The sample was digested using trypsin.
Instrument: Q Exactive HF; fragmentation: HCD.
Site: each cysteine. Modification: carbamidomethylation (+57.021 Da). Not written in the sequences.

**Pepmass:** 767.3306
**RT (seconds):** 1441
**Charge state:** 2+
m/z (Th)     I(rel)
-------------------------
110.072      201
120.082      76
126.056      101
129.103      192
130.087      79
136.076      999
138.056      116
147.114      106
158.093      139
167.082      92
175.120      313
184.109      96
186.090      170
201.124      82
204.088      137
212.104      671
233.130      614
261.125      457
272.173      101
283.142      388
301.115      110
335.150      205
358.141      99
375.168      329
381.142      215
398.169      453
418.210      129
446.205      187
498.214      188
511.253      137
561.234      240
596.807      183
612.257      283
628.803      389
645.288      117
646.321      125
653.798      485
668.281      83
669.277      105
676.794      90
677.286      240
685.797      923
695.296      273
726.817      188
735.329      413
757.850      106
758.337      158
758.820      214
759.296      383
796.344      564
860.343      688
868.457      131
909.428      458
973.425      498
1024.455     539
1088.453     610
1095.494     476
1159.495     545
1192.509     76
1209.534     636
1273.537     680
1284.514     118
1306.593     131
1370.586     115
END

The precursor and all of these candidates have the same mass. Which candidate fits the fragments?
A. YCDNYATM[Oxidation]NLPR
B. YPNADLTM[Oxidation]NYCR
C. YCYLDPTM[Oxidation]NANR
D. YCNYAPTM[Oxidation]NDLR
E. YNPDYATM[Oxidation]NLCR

Answer: B

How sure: confident
Matched peaks: Imm-Y at 136.076 | y11++ at 685.797 | y6 at 860.343 | y10 at 1273.537 | int(PN) at 212.104 | y10-CH4SO at 1209.534 | a2 at 233.130 | y8 at 1088.453 | y6-CH4SO at 796.344 | y9 at 1159.495 | y8-CH4SO at 1024.455 | y7 at 973.425 | y11-CH4SO++ at 653.798 | y9-CH4SO at 1095.494 | y7-CH4SO at 909.428 | b2 at 261.125 | int(PNAD) at 398.169 | p-CH4SO++ at 735.329 | int(PNA) at 283.142 | y5 at 759.296 | b3 at 375.168 | y1 at 175.120 | y4 at 612.257 | y5-CH4SO at 695.296 | y11-NH3++ at 677.286 | b5 at 561.234 | p-NH3++ at 758.820 | y2 at 335.150 | y3 at 498.214 | b4 at 446.205 | int(NA) at 186.090 | y1-NH3 at 158.093 | int(PNADL) at 511.253 | y11-CH4SO at 1306.593 | a4 at 418.210 | y11 at 1370.586 | int(NAD) at 301.115 | b3-NH3 at 358.141 | int(PN-CO) at 184.109 | y11-H2O++ at 676.794